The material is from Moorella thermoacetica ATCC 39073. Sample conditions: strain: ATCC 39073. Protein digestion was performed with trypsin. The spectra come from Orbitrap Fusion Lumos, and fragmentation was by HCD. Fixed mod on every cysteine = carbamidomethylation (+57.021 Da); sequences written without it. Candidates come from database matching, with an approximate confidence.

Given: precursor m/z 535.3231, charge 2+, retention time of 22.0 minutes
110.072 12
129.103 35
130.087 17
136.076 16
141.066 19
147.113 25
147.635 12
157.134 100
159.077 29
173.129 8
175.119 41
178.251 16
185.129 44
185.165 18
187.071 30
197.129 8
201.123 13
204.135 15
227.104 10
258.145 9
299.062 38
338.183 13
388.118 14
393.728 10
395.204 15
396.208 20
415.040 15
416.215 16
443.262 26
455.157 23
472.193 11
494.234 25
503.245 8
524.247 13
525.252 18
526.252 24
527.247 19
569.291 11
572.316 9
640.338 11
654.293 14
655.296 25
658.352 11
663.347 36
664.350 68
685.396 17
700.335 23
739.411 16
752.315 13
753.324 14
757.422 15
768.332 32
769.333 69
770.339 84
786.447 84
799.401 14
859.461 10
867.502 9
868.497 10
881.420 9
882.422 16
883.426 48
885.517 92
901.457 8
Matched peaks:
y(1) 147.113
y(4) 416.215
y(5) 572.316
y(6) 685.396
y(7) 786.447
y(7)++ 393.728
y(8) 885.517
y(8)++ 443.262
b(2) 185.129
y(1)-H2O 129.103
y(1)-NH3 130.087
y(8)-H2O 867.502
y(8)-NH3 868.497
a(2) 157.134
Leading candidate: AIVTLRPGDK
Estimated confidence: 99%
Not ruled out: none in contention
Modified residues: none
Formula: C47H84N14O14
Backbone bonds with an ion: 6 of 9
From protein: Large ribosomal subunit protein uL23 (rplW, Q2RFP9)
Protein's organism: Moorella thermoacetica
Measured neutral mass: 1068.632 Da
Stretches of unproven order: A1-I2, P7-D9